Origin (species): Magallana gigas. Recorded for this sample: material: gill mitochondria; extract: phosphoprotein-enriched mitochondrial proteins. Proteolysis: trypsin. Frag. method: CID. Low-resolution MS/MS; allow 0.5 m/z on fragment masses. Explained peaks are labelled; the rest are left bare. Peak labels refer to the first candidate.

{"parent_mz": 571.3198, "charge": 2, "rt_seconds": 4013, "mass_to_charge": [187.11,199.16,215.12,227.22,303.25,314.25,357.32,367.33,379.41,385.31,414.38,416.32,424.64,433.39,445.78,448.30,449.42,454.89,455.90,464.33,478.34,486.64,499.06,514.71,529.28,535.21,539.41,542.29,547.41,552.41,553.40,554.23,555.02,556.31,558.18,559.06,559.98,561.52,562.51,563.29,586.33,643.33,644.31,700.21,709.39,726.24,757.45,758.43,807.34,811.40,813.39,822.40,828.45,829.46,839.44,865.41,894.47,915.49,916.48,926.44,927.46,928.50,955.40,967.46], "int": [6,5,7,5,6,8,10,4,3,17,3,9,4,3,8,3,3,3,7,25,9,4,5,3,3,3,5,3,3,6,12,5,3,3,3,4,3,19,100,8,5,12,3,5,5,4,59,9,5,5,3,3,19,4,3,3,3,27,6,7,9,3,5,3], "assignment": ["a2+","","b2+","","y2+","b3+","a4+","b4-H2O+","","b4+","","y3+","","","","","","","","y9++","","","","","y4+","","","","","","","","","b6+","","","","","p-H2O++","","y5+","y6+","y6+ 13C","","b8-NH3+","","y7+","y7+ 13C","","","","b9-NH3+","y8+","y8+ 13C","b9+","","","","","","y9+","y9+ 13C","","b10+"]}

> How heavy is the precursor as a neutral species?
1140.625 Da, the result of (m/z minus 1.00728) times 2.

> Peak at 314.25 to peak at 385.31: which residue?
Delta = 71.06; match: alanine (A) (residue mass 71.04).

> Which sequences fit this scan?
DVVANGGLLQR (confidence 99%)

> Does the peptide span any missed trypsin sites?
No.

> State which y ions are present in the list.
y2, y3, y4, y5, y6, y7, y8 and y9.

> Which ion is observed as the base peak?
m/z: 562.51 | Ion: p-H2O++ | Description: the whole peptide after loss of water